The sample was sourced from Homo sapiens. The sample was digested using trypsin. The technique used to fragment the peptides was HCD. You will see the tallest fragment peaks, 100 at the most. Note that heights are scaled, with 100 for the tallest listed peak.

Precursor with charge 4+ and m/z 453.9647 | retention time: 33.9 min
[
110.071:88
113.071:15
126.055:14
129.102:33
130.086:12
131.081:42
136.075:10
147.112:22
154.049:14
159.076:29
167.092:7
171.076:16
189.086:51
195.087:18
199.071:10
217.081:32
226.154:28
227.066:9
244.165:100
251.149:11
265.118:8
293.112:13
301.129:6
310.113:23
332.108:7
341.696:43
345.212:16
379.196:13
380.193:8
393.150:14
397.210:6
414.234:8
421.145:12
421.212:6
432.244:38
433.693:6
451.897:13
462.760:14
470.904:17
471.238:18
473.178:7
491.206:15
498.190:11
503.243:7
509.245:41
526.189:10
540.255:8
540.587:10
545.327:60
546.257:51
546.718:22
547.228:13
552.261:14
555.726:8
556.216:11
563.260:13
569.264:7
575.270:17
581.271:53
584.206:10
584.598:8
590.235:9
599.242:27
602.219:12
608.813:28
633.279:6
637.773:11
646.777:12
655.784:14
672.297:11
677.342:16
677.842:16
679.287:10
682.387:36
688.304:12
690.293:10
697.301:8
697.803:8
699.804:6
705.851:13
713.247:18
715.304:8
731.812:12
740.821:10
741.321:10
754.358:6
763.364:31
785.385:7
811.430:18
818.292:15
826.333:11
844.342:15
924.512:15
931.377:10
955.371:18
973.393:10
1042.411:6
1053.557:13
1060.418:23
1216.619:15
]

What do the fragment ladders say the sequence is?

With a charge of 4+, the precursor at m/z 453.9647 amounts to 1811.830 Da as a neutral molecule.

y series, reading in from the C-terminus, initial value water plus a proton (19.018):
y1 147.112: +128.094 = K
y2 244.165: +97.053 = P
y3 345.212: +101.047 = T
y4 432.244: +87.032 = S
y5 545.327: +113.083 = L/I
y6 682.387: +137.060 = H
y7 811.430: +129.043 = E
y8 924.512: +113.082 = L/I
y9 1053.557: +129.045 = E
y10 1216.619: +163.062 = Y
How far from the last y ion to MH+? 596.22 = a gap that this step does not resolve

From these steps alone: (596.22 Da)YELEHLSTPK. Each L may be isoleucine.

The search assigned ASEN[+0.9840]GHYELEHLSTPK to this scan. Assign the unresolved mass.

596.22 = ASEN[+0.9840]GH (calculated 596.219)
Its calculated mass is 1811.833 Da, and the precursor gives 1811.830.

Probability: 99%
Assignments:
  110.071 Imm-H
  129.102 y1-H2O
  130.086 y1-NH3
  131.081 a2
  136.075 Imm-Y
  147.112 y1
  159.076 b2
  167.092 int(GH-CO)
  171.076 int(ST-H2O)
  189.086 int(ST)
  195.087 int(GH)
  199.071 int(SE-H2O)
  217.081 int(SE)
  226.154 y2-H2O
  244.165 y2
  251.149 int(HL)
  265.118 int(YE-CO)
  293.112 int(YE)
  301.129 int(HY)
  310.113 int(N[+0.9840]GH)
  332.108 int(SEN[+0.9840])
  341.696 y6^2+
  345.212 y3
  380.193 int(LEH)
  397.210 y7-H2O^2+
  414.234 y4-H2O
  432.244 y4
  451.897 y11^3+
  462.760 y8^2+
  470.904 y12^3+
  471.238 y12^3+ M+1
  473.178 int(N[+0.9840]GHY)
  509.245 y13^3+
  545.327 y5
  552.261 y14^3+
  581.271 y15^3+
  608.813 y10^2+
  677.342 y11^2+
  677.842 y11^2+ M+1
  682.387 y6
  705.851 y12^2+
  754.358 y13-H2O^2+
  763.364 y13^2+
  811.430 y7
  924.512 y8
  1053.557 y9
  1216.619 y10